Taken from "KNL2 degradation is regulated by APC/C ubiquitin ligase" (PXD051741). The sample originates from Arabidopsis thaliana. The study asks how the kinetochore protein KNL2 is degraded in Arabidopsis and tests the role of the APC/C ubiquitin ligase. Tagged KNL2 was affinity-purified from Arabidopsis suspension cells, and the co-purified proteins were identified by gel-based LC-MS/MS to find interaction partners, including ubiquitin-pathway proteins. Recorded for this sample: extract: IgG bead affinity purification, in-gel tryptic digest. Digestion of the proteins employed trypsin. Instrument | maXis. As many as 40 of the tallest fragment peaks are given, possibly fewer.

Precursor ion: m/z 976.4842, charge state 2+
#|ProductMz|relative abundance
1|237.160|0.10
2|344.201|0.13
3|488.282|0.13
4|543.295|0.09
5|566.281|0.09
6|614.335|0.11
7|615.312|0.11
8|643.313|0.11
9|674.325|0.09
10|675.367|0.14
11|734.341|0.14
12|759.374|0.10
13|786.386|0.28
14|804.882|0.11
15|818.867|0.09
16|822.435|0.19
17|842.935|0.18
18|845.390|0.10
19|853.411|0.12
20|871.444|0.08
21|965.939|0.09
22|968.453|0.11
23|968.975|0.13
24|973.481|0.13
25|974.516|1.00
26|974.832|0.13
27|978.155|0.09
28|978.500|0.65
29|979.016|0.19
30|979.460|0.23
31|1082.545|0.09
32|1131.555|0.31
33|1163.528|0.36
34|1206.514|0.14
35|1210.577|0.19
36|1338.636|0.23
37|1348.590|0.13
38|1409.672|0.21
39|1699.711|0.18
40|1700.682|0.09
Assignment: LMVAQAQEC(+57.02)VFENTIAK (90%)
Elemental formula: C84H138N22O27S2
Calculated mass: 1950.9543 Da
Precursor mass error: -0.2 ppm
Matched intensity: 19%
Bond coverage: 6 of 16
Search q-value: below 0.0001
Protein match: Vacuolar-sorting protein BRO1 (BRO1, F4HXZ1)
Position in protein: 193-209
Measured neutral mass: 1950.954 Da
Residues whose order the peaks leave open: L1-V3, A4-Q5, E8-V10, E12-K17
Assigned peaks: b3+ (344.201); b5+ (543.295); b6+ (614.335); y6+ (675.367); y14++ (804.882); y7+ (822.435); y10+ (1210.577); y11+ (1338.636); y12+ (1409.672)